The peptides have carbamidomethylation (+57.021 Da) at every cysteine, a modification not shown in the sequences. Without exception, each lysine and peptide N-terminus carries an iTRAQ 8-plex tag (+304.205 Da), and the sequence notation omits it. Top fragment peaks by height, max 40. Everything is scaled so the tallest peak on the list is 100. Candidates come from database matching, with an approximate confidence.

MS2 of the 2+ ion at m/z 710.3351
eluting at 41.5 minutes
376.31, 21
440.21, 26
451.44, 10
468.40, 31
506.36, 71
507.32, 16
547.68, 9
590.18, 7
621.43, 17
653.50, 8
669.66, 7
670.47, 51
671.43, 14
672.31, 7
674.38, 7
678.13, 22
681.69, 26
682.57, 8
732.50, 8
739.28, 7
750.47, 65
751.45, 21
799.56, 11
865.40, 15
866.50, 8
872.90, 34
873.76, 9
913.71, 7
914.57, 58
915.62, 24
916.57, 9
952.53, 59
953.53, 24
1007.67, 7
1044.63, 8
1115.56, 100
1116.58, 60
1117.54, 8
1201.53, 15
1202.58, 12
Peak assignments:
b1: 468.40
y3: 506.36
y3 iso1: 507.32
y4: 621.43
b3-NH3: 653.50
b3: 670.47
b3 iso1: 671.43
y5-H2O: 732.50
y5: 750.47
y5 iso1: 751.45
b4: 799.56
y6: 865.40
y6 iso1: 866.50
b5: 914.57
b5 iso1: 915.62
y7: 952.53
y7 iso1: 953.53
Match: YSDEDIW(diox)R
Confidence: fairly high
Modifications: dioxidation on W7; Theoretical neutral mass: 1418.6621 Da; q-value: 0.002; Source protein: ATP-binding cassette sub-family C member 3 (Abcc3, O88563); Location: 1385-1392; Precursor neutral mass: 1418.656 Da

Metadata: The specimen is from Rattus rattus. Sample details: material: INS-1E insulinoma cells; strain: INS-1E. Peptides were produced with trypsin as the protease. Acquisition: CID on LTQ Orbitrap Velos. Low-resolution MS/MS; allow 0.5 m/z on fragment masses.